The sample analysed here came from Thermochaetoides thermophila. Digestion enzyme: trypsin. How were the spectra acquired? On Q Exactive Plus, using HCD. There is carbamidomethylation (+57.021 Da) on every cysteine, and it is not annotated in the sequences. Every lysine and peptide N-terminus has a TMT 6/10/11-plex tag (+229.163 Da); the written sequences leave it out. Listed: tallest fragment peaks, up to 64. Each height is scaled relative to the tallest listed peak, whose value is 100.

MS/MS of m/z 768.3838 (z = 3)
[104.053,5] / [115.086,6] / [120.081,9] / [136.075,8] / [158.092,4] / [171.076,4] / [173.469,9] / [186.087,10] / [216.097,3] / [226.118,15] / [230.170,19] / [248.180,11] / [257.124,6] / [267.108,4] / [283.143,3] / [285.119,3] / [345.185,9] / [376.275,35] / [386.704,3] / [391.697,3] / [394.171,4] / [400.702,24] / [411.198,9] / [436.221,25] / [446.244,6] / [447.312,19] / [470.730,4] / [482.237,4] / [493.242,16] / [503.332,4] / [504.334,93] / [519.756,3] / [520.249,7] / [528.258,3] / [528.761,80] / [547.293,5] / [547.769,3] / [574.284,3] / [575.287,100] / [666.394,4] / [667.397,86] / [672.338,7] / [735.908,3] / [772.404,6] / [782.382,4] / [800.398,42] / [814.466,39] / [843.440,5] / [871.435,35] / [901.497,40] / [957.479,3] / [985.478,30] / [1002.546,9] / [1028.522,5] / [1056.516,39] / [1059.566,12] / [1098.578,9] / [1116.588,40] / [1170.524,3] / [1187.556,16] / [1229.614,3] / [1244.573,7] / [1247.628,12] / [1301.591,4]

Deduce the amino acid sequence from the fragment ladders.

The precursor at m/z 768.3838 with charge 3+ has a neutral mass of 2302.130 Da.

In the y series, reading runs from the C-terminus and begins at water plus a proton (19.018):
y1 376.275: +357.257 = K(+229.16)
y2 447.312: +71.037 = A
y3 504.334: +57.022 = G
y4 667.397: +163.063 = Y
y5 814.466: +147.069 = F
y6 901.497: +87.031 = S
y7 1002.546: +101.049 = T
y8 1059.566: +57.020 = G
y9 1116.588: +57.022 = G
y10 1247.628: +131.040 = M
Final y -> MH+: 1055.51 = residues not identified by this step

Reading the b ions from the N-terminus, with a proton (1.007) as the start:
b2 446.244: +445.237 = tentatively D + T, or E + S, after taking off the terminal +229.16, order unknown
b3 575.287: +129.043 = E
b4 672.338: +97.051 = P
b5 800.398: +128.060 = Q
b6 871.435: +71.037 = A
b7 985.478: +114.043 = N
b8 1056.516: +71.038 = A
b9 1187.556: +131.040 = M
b10 1244.573: +57.017 = G
b11 1301.591: +57.018 = G

These steps get as far as {445.237}EPQANAMGGTSFYGAK, leaving the gaps open.

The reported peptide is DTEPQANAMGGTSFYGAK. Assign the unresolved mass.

Gap 445.237 -> [TMT6plex]-DT (445.238)
The whole peptide comes to 2302.131 Da, against 2302.130 measured.

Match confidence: 99%
Peak identities: 104.053 (immonium M), 120.081 (immonium F), 136.075 (immonium Y), 158.092 (internal AN-28), 186.087 (internal AN), 216.097 (internal GGT), 226.118 (internal PQ), 230.170 (intact tag), 257.124 (internal ANA), 376.275 (y1), 411.198 (internal PQAN), 446.244 (b2), 447.312 (y2), 482.237 (internal PQANA), 504.334 (y3), 547.293 (a3), 575.287 (b3), 667.397 (y4), 672.338 (b4), 772.404 (a5), 782.382 (b5-18), 800.398 (b5), 814.466 (y5), 843.440 (a6), 871.435 (b6), 901.497 (y6), 957.479 (a7), 985.478 (b7), 1002.546 (y7), 1028.522 (a8), 1056.516 (b8), 1059.566 (y8), 1098.578 (y9-18), 1116.588 (y9), 1170.524 (b9-17), 1187.556 (b9), 1229.614 (y10-18), 1244.573 (b10), 1247.628 (y10), 1301.591 (b11)